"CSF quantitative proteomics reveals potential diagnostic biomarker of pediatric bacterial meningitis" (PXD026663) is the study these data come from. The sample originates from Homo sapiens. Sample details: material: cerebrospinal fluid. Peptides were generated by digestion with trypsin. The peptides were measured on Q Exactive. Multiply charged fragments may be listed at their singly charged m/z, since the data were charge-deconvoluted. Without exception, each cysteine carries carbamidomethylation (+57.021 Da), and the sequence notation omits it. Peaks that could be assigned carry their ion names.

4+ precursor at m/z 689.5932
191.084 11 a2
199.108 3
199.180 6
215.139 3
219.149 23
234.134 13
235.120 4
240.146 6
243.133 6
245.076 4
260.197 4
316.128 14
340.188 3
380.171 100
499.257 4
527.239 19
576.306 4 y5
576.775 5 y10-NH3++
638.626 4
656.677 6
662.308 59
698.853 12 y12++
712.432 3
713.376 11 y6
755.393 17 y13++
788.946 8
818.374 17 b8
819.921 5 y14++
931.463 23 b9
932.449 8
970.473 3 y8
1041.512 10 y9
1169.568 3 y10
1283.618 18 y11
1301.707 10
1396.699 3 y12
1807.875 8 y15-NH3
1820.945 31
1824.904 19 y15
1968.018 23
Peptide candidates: {"SMGGKEDLIWELLNQAQEHFGKD[Dehydrated]K": "35%"}